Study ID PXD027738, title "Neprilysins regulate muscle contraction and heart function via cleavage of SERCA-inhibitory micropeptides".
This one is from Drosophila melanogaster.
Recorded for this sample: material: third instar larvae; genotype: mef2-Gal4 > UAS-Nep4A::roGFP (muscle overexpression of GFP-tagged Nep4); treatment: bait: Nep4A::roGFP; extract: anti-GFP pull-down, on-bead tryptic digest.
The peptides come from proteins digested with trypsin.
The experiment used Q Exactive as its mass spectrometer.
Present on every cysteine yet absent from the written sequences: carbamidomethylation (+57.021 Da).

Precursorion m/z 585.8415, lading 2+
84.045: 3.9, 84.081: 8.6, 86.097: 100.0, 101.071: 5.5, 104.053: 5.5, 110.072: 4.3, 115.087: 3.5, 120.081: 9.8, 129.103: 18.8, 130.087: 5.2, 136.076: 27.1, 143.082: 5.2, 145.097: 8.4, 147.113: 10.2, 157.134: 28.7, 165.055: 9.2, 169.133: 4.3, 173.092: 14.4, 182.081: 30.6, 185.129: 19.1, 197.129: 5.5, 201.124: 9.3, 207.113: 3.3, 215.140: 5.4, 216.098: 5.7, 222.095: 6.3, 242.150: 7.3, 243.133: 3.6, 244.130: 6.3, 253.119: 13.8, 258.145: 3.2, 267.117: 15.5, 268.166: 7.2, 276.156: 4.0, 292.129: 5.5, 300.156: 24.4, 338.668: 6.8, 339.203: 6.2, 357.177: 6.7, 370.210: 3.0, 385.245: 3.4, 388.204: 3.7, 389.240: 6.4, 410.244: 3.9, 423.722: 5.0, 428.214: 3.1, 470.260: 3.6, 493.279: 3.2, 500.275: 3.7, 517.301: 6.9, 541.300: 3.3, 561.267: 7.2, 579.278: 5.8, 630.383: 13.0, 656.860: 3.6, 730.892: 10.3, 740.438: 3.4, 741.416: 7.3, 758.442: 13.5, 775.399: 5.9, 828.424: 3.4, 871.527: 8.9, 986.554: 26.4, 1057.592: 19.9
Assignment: IADIQLQLEK
Match confidence: 99%
Monoisotopic mass: 1169.6656 Da
Precursor error: +2.4 ppm
Explained intensity: 58%
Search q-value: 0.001
Source protein: Probable ATP-dependent RNA helicase pitchoune (pit, Q9VD51)
Organism: Drosophila melanogaster
Peak labels:
* 86.097 = imm(L/I)
* 157.134 = a2
* 986.554 = y8
* 300.156 = b3
* 1057.592 = y9
* 185.129 = b2
* 129.103 = y1-H2O
* 758.442 = y6
* 630.383 = y5
* 147.113 = y1
* 871.527 = y7
* 84.081 = imm(K-NH3)
* 741.416 = y6-NH3
* 242.150 = internal-IQ
* 517.301 = y4
* 357.177 = internal-DIQ
* 389.240 = y3
* 101.071 = imm(Q)
* 215.140 = internal-LE-CO
* 130.087 = y1-NH3
* 276.156 = y2
* 84.045 = imm(E-H2O)
* 500.275 = y4-NH3
* 243.133 = internal-LE
* 470.260 = internal-DIQL
* 740.438 = y6-H2O
* 541.300 = b5
* 258.145 = y2-H2O
* 428.214 = internal-ADIQ
* 370.210 = internal-QLQ